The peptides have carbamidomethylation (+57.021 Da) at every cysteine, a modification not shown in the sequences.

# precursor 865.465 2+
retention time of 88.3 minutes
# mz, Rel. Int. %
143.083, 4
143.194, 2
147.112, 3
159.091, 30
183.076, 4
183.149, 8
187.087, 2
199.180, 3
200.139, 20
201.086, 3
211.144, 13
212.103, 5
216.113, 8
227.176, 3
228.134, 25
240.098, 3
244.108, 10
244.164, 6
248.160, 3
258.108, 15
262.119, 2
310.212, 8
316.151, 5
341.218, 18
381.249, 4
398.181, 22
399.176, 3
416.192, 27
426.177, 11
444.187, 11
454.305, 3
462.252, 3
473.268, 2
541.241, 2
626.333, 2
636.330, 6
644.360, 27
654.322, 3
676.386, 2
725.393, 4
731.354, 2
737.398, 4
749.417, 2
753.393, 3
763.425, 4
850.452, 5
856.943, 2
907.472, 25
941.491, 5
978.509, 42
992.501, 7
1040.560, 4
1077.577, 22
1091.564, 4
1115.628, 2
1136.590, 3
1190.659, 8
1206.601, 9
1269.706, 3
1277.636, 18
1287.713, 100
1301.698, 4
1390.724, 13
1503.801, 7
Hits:
1) SDIIDAEVLDAAKELK, 90%
Molecular formula: C75H128N18O28
Measured neutral mass: 1728.915 Da
Residues the ladder does not order: S1-I3, D5-A6, E7-L15
Fragment annotation: y1 +K 147.112 | y10 1115.628 | y12 +DA 1301.698 | b3 +SDI 316.151 | precursor-NH3^2+ 856.943
Likely co-fragmented peptide: EAGWPLVAGSSTLDVTK, charge 2, m/z 865.95; its peaks: b2 201.086 | y2 248.160 | b3 258.108 | b4 444.187 | y4 462.252 | b5 541.241 | b6 654.322 | y6 676.386 | b7 753.393 | y7 763.425 | y8 850.452 | y9 907.472 | y10 978.509 | y11 1077.577 | y12 1190.659 | y13 1287.713

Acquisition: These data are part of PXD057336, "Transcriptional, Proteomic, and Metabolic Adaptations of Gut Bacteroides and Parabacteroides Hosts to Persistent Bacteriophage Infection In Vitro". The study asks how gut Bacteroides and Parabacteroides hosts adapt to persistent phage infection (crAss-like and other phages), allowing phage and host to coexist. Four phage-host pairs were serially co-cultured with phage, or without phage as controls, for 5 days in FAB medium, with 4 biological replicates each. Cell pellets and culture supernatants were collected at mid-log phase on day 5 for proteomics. Protease for the digest: trypsin. Measured on Orbitrap Exploris 480 (HCD).